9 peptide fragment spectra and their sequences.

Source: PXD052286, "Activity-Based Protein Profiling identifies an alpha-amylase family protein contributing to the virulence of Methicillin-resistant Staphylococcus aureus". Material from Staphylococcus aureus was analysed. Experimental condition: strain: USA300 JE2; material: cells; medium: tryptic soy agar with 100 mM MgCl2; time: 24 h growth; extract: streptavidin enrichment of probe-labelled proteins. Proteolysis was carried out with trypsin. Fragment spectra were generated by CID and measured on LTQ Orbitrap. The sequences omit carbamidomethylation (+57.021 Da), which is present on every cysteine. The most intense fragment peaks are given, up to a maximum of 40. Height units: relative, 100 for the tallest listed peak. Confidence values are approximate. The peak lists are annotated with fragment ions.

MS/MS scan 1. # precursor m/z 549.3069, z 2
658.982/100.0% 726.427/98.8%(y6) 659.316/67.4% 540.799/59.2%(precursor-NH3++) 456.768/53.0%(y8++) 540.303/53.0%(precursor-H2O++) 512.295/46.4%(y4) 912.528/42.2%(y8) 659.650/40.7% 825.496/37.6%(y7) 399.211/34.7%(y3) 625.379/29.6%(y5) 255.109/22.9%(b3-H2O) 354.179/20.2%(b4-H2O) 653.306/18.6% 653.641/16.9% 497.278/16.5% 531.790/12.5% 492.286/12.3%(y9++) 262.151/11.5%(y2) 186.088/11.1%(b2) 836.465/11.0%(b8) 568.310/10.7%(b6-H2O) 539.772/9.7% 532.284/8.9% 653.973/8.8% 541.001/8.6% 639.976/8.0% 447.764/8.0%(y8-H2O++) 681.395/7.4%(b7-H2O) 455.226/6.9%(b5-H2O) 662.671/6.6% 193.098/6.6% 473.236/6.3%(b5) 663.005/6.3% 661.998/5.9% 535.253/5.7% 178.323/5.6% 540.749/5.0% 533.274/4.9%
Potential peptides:
  NASVTILHSR: near certain
Molecular formula: C46H80N16O15
Source protein: Bifunctional protein FolD (folD, Q99V34)
Location: 182-191
Order not fixed by the main ion series: S9-R10

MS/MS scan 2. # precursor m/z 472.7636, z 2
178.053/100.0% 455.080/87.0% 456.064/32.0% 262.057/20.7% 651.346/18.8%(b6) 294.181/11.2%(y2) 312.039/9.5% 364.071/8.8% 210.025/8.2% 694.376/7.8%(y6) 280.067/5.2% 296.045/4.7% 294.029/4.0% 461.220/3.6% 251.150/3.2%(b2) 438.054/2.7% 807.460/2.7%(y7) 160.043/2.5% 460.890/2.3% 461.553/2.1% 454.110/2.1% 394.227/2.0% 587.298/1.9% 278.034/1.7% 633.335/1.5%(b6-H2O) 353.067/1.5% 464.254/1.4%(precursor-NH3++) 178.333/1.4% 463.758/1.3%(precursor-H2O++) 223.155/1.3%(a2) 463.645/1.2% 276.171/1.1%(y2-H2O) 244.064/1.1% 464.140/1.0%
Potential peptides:
  HLATIDFK: very likely
Molecular formula: C44H69N11O12
Order not fixed by the main ion series: A3-D6, F7-K8

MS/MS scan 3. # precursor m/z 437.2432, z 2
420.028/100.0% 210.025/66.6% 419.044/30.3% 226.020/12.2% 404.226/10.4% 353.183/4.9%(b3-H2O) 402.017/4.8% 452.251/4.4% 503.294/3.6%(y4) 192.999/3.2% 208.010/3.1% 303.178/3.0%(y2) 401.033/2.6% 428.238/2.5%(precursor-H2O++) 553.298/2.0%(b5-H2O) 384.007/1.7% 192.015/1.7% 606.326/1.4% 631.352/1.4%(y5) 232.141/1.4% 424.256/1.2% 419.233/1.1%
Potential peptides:
  IEQTVQR: very likely
Molecular formula: C36H64N12O13
Source protein: 6-carboxyhexanoate--CoA ligase (bioW, P67549)
Location: 27-33
Order not fixed by the main ion series: I1-E2, T4-V5, Q6-R7

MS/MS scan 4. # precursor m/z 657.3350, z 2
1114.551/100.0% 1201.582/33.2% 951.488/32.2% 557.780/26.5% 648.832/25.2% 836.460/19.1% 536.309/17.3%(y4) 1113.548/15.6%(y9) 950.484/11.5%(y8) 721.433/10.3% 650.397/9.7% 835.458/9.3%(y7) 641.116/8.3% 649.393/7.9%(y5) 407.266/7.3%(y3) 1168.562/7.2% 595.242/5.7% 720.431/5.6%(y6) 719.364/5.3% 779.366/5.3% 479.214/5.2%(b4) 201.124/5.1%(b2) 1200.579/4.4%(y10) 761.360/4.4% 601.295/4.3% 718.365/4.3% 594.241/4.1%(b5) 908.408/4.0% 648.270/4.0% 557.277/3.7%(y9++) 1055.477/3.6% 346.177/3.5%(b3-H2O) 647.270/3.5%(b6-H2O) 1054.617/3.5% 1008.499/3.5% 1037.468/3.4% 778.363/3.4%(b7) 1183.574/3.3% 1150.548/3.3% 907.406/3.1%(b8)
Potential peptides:
  ISYDDAIEFLK: near certain
Molecular formula: C61H92N12O20
Source protein: Asparagine--tRNA ligase (asnS, P67571)
Location: 277-287
Order not fixed by the main ion series: F9-K11

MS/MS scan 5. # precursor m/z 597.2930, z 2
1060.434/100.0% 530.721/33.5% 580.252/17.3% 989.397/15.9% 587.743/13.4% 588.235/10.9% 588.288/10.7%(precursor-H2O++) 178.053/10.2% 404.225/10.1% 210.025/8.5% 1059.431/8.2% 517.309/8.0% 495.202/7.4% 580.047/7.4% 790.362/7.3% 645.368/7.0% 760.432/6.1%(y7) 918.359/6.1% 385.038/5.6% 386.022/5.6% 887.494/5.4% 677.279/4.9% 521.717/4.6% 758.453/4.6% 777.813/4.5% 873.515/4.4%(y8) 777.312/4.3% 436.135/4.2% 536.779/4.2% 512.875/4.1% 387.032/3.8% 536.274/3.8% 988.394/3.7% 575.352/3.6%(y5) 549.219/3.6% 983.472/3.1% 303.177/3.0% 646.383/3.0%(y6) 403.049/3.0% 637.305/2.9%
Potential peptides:
  CCLNASIISR: very likely
Molecular formula: C47H84N16O16S2
Order not fixed by the main ion series: S6-R10

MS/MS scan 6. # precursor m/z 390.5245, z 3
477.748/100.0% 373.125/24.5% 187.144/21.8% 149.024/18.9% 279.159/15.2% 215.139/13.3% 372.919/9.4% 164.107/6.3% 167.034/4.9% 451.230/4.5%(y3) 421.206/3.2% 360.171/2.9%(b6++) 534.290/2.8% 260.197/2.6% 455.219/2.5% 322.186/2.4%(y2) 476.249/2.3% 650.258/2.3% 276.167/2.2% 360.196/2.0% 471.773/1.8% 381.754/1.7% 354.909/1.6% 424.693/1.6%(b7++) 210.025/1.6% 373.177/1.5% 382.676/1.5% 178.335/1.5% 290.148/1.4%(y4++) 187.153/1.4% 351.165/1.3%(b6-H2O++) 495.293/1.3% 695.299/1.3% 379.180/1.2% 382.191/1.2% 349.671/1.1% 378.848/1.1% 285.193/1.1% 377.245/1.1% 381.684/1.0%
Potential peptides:
  KAFDEQEFR: very likely
Molecular formula: C52H76N14O17
Source protein: Uncharacterized protein SAV1226 (SAV1226, Q99UP2)
Location: 252-260
Order not fixed by the main ion series: K1-E5, F8-R9

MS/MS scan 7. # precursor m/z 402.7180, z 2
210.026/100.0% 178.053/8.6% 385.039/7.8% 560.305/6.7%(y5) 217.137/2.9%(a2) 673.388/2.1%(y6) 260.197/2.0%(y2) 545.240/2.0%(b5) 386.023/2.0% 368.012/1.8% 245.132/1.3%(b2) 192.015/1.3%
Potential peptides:
  MLNADLK: very likely
Molecular formula: C34H61N9O11S
Source protein: Alkyl hydroperoxide reductase subunit F (ahpF, P66012)
Location: 1-7
Order not fixed by the main ion series: N3-D5, L6-K7

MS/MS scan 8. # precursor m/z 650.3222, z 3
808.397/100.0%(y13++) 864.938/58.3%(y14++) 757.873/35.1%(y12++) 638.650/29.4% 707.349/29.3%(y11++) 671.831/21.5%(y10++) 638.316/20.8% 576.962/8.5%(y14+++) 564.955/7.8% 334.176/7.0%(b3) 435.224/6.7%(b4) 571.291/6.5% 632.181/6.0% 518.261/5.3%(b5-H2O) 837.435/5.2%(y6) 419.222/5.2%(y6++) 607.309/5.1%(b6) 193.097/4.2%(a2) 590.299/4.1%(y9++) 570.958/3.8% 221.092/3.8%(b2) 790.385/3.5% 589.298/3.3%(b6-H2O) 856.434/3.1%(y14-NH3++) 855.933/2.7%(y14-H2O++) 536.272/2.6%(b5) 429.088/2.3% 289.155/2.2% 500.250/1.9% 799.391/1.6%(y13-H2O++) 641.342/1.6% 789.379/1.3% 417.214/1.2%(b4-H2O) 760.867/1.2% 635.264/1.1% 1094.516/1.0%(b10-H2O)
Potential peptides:
  GYITTAYENVPLWHER: very likely
Molecular formula: C90H129N23O26
Source protein: Adenylosuccinate lyase (purB, Q99SX9)
Location: 286-301
Order not fixed by the main ion series: G1-Y2, E8-V10, P11-R16

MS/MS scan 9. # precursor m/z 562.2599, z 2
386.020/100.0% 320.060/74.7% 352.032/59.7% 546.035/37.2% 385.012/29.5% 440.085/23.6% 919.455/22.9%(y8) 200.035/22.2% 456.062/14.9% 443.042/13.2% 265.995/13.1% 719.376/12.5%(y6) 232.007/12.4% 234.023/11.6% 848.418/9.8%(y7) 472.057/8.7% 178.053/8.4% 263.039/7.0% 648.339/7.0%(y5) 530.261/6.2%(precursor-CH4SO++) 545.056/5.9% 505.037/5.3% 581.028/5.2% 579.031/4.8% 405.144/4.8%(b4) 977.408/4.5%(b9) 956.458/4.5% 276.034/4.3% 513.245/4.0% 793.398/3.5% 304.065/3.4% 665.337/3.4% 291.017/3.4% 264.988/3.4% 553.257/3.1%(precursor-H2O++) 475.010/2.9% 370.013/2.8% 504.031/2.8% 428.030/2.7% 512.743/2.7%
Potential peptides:
  GM[Oxidation]AEACDILK: very likely
Molecular formula: C45H78N12O17S2
Source protein: Phosphoribosylformylglycinamidine synthase subunit PurL (purL, P65900)
Location: 517-526
Order not fixed by the main ion series: G1-M2, C6-L9